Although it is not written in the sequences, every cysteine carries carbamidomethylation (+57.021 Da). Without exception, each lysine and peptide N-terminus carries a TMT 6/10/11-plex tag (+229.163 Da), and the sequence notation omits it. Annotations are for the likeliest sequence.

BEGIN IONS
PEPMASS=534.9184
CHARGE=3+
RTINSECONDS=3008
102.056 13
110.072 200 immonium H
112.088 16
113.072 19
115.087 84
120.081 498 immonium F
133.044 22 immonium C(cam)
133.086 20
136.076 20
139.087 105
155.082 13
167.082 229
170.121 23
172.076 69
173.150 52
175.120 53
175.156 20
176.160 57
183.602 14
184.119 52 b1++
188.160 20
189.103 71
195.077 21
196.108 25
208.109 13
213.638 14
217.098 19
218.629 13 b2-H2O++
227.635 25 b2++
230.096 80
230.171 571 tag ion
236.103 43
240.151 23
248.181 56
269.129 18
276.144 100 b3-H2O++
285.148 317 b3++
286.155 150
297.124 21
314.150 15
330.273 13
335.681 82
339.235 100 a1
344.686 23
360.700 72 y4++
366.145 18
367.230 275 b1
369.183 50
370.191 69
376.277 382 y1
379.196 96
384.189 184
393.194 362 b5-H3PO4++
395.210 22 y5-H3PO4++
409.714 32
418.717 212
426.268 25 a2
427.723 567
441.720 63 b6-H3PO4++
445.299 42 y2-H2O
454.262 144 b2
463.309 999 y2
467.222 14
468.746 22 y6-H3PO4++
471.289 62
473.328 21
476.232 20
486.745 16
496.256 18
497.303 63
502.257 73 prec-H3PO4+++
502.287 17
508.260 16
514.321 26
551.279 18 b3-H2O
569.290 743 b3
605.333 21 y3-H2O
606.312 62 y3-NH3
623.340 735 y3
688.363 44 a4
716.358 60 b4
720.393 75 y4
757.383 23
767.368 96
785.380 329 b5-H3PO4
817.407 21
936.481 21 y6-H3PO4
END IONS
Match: HSDFS[Phospho]PCSK (99%)
Modified residues: phosphorylation on S5 | Elemental formula: C60[13C]8H106N15[15N]2O23PS | Precursor error: +1.2 ppm | Matched intensity: 67% | Bonds covered: 8 of 8 | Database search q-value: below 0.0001 | From protein: Multiple myeloma tumor-associated protein 2 homolog (Mmtag2, Q99LX5) | Residues: 228-236 | Species: Mus musculus | Precursor neutral mass: 1601.733 Da

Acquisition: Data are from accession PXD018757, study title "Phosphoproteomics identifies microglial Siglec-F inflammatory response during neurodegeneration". organism=Mus musculus. Experimental condition: method: TMT labelled, phosphopeptide enrichment, LC-MS/MS. Enzymatic digestion was performed using trypsin. Fragmentation used: HCD.